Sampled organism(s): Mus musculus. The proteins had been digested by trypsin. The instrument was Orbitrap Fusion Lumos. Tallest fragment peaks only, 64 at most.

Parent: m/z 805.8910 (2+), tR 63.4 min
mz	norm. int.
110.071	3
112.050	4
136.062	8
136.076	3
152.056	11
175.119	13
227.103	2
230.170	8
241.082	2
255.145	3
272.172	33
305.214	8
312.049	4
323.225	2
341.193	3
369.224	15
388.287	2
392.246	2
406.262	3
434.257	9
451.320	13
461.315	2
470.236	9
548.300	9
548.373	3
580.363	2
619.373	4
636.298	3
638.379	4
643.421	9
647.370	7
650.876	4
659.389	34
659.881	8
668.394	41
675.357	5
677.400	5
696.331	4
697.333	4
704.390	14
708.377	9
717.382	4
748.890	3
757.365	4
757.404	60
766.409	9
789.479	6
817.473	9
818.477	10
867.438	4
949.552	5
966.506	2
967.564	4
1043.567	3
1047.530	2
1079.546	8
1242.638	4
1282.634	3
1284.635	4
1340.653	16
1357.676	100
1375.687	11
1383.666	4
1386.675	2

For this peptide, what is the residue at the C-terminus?
Arginine, R.

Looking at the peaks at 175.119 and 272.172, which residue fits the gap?
The gap is 97.053, which matches proline (P), residue mass 97.053.

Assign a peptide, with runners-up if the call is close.
[+304.2071]-ENVGLPEES[+79.9663]PR
P(correct): 0.99

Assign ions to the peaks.
y2 272.172 | b4 704.390 | y1 175.119 | b5 iso1 818.477 | y4-98 470.236 | b5 817.473 | b1 434.257 | b2 548.300 | cleaved tag 305.214 | y10-98 1079.546 | b3 647.370 | a5 789.479 | y6-98 696.331 | a3 619.373 | y2-17 255.145 | y3-98 341.193 | a1 406.262 | b7 1043.567

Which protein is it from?
Protein ELYS (Ahctf1, Q8CJF7), residues 1499 to 1509.

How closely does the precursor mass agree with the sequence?
The expected m/z is 805.8910, making the error +0.1 ppm.